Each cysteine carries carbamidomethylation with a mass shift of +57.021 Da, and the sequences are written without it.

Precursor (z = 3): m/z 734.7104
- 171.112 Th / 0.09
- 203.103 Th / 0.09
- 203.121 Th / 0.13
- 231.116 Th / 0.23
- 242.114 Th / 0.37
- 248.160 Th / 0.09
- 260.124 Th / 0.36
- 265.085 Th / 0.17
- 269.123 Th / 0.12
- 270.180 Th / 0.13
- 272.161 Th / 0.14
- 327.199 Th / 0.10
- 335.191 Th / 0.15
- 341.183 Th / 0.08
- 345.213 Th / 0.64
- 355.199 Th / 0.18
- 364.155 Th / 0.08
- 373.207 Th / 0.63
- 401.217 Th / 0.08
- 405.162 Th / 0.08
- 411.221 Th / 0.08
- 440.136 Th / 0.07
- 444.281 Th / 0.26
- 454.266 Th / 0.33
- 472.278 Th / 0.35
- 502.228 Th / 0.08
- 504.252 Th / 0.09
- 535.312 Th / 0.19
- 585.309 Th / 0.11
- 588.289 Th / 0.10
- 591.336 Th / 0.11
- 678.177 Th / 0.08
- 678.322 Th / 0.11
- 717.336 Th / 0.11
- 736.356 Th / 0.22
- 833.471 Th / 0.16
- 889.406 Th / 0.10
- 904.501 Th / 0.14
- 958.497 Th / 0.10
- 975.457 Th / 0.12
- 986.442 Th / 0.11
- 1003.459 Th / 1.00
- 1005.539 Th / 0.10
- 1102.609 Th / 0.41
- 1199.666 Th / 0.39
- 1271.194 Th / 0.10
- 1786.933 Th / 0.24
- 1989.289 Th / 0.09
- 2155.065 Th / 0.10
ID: TGQEYRPGNPPTAAVQTVSTK
Est. probability: 99%
Modifications: none
Calculated mass: 2201.1077 Da
Precursor error: +0.8 ppm
Backbone bonds with an ion: 11 of 20
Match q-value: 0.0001
Precursor neutral mass: 2201.109 Da
Stretches of unproven order: T1-Q3, Y5-G8, A14-Q16, T17-V18, T20-K21
Assigned peaks: 248.160 = y2, 335.191 = y3, 535.312 = y5, 833.471 = y8, 904.501 = y9, 1005.539 = y10, 1102.609 = y11, 1199.666 = y12, 1786.933 = y17, 958.497 = y18(2+), 889.406 = b8, 1003.459 = b9, 502.228 = b9(2+), 373.207 = y7-NH3(2+), 591.336 = y12-H2O(2+), 269.123 = b3-H2O, 717.336 = b6-H2O, 986.442 = b9-NH3, 975.457 = a9, 171.112 = int AV, 341.183 = int PTAA

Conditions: Source species: Rattus norvegicus. BMSCs after 24 h cyclic tensile strain lysed in IP buffer; immunoprecipitation with anti-IPO7 or IgG on Protein A/G magnetic beads; LC-MS/MS on Q Exactive with HCD fragmentation. Recorded for this sample: material: bone marrow mesenchymal stem cells (lysate); pull-down: anti-IPO7 antibody; extract: immunoprecipitate. Digestion: trypsin. Spectra were acquired on Q Exactive. Fragment peaks have been charge-reduced to 1+ wherever their charge could be determined.